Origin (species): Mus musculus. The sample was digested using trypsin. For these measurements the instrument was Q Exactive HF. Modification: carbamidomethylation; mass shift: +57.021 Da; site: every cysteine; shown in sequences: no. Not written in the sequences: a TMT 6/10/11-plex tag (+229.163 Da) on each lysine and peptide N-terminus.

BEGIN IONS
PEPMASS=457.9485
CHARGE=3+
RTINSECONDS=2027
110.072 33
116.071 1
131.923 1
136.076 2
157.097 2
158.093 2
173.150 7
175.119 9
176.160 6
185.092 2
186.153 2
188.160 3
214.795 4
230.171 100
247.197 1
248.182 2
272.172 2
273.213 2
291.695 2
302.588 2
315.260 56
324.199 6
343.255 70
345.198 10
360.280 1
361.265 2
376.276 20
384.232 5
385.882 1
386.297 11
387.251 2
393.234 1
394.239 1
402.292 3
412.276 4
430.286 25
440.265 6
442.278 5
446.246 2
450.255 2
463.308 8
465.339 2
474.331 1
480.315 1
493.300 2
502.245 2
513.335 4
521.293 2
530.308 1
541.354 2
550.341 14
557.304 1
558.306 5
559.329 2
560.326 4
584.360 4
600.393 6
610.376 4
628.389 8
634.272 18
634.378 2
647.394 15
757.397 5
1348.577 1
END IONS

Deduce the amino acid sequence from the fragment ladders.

Charge 3+ and m/z 457.9485 put the neutral mass of the precursor at 1370.824 Da.

Take water plus a proton (19.018) as the start and read the y series from the C-terminus:
y1 376.276: +357.258 = K(+229.16)
y2 463.308: +87.032 = S
y3 550.341: +87.033 = S
y4 647.394: +97.053 = P
Last y -> MH+ (whole peptide): 724.44 = residues left unassigned

b series (read from the N-terminus; start 1.007, a proton):
b1 343.255: +342.248 = L/I with the terminal +229.16
b2 430.286: +87.031 = S
b4 628.389: +198.103 = tentatively P + T, order unknown

Joining the ladders at b 628.389 and y 647.394: 97.06 = P

Reading, N- to C-terminus: LS<gap 198.103>PPSSK (unresolved stretches are given as masses). L = Leu or Ile.

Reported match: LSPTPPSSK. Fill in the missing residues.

- PT: calculated 198.100, observed 198.103
The peptide's calculated mass is 1370.818 Da.

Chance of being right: 99%
Labelled peaks:
230.17 → cleaved tag
343.26 → b1
315.26 → a1
430.29 → b2
376.28 → y1
647.39 → y4
550.34 → y3
463.31 → y2
628.39 → b4
600.39 → a4
324.20 → y4++
610.38 → b4-H2O
412.28 → b2-H2O
402.29 → a2
157.10 → SP-CO internal
185.09 → SP internal